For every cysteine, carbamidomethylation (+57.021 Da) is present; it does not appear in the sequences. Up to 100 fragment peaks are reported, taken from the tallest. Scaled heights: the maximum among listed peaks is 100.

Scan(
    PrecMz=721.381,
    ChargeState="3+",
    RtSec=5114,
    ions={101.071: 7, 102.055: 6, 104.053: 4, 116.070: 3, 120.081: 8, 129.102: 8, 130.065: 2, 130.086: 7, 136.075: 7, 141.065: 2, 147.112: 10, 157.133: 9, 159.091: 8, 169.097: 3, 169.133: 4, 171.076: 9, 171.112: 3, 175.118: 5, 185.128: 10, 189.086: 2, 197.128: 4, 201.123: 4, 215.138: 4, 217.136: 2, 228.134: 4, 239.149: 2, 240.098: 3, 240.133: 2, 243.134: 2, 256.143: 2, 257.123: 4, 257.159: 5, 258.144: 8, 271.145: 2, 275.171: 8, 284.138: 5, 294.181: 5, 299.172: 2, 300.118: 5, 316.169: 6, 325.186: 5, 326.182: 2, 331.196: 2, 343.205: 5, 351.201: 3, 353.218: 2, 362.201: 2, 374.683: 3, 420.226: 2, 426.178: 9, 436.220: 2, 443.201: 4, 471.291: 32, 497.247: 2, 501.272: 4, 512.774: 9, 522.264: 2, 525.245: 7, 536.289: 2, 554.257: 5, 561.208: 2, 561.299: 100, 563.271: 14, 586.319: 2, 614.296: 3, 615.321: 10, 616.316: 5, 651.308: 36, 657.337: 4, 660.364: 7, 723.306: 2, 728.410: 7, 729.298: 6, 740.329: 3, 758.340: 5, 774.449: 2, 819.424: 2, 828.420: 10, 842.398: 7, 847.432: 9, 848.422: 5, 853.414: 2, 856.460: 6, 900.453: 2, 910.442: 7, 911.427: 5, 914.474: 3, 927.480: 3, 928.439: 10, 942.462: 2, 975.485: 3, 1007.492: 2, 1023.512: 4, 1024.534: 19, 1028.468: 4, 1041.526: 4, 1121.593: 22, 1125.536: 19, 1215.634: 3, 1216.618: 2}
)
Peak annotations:
- 147.11: y1 +K
- 275.17: y2 +Q
- 471.29: y4 +PV
- 586.32: y5 +D
- 828.42: y8 +GNA
- 927.48: y9 +V
- 1024.53: y10 +P
- 512.77: y10^2
- 1121.59: y11 +P
- 561.30: y11^2
- 257.12: b2 +QQ
- 443.20: b3 +W
- 758.34: b6 +VSE
- 928.44: b8 +LG
- 1041.53: b9 +L
- 129.10: y1-18
- 130.09: y1-17
- 257.16: y2-18
- 258.14: y2-17
- 240.10: b2-17
- 426.18: b3-17
- 525.25: b4-17
- 740.33: b6-18
- 853.41: b7-18
- 910.44: b8-18
- 911.43: b8-17
- 1023.51: b9-18
- 101.07: a1
- 900.45: a8
- 169.13: int. PV-28
- 171.11: int. LG
- 197.13: int. PV
- 215.14: int. EL-28
- 228.13: int. VQ
- 243.13: int. EL
- 294.18: int. PPV
- 325.19: int. PVQ
- 351.20: int. PPVG
- 554.26: int. PVGNAD
- 102.06: E immonium
- 159.09: W immonium
Peptide call: QQWVSELGLPPVGNADPVQK [high, 99%]
Formula: C97H152N26O30
Calculated mass: 2161.1168 Da
Share of listed intensity explained: 56%
Backbone bonds with an ion: 12 of 19
Protein: GIY-YIG domain-containing protein (AXG93_4295s1590, A0A176WC33)
Position in protein: 172-191
Order not fixed by the main ion series: V4-E6, L7-G8, G13-A15, P17-V18

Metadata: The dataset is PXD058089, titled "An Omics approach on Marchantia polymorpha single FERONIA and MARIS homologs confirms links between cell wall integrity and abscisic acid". The sample comes from Marchantia polymorpha. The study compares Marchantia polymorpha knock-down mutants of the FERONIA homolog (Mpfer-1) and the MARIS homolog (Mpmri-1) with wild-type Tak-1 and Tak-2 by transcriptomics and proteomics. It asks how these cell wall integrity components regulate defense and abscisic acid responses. Recorded for this sample: run type: fraction series; material: thallus with rhizoids; pooled conditions: Tak-1, Tak-2, Mpfer-1, Mpmri-1; extract: strong cation exchange fractionation; fraction: SCX fraction 6. The proteins had been digested by trypsin. Spectra were acquired by HCD fragmentation; the instrument was Q Exactive Plus.